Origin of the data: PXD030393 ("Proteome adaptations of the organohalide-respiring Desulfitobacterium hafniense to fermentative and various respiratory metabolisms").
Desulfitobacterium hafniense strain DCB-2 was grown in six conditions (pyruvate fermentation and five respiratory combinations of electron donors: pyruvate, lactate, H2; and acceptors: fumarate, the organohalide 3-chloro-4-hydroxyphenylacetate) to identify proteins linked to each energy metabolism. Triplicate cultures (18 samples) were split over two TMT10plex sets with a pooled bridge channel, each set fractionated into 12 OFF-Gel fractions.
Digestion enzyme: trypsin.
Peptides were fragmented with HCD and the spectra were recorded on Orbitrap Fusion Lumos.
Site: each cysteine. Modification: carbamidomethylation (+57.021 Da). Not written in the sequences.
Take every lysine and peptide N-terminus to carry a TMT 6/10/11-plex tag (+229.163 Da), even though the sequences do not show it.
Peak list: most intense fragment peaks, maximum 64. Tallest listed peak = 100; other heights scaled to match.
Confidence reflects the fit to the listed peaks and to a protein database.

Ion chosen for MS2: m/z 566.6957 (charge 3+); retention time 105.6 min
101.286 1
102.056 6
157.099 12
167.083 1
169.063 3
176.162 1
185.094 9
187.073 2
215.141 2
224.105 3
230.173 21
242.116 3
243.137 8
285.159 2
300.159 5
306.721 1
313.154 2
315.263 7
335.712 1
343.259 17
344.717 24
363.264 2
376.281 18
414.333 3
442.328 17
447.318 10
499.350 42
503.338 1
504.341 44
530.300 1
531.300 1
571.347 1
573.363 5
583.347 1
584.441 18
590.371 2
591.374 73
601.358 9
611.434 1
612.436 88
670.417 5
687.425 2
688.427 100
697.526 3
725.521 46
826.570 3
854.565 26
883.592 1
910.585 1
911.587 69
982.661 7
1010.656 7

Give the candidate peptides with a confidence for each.
LVGILEGVPSGAK
Confidence: 0.99

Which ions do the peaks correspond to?
* 376.281 = y1
* 447.318 = y2
* 504.341 = y3
* 591.374 = y4
* 688.427 = y5
* 344.717 = y5^2
* 343.259 = b1
* 442.328 = b2
* 499.350 = b3
* 612.436 = b4
* 725.521 = b5
* 854.565 = b6
* 911.587 = b7
* 1010.656 = b8
* 573.363 = y4-H2O
* 670.417 = y5-H2O
* 335.712 = y5-H2O^2
* 315.263 = a1
* 414.333 = a2
* 584.441 = a4
* 697.526 = a5
* 826.570 = a6
* 883.592 = a7
* 982.661 = a8
* 157.099 = internal VG
* 167.083 = internal PS-H2O
* 169.063 = internal EG-H2O
* 185.094 = internal PS
* 187.073 = internal EG
* 215.141 = internal LE-CO
* 224.105 = internal PSG-H2O
* 242.116 = internal PSG
* 243.137 = internal LE
* 300.159 = internal LEG
* 313.154 = internal PSGA
* 102.056 = imm E
* 230.173 = intact tag

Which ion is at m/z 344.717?
Peak m/z 344.717 -> y5^2: the last 5 residues (PSGAK), charge 2+.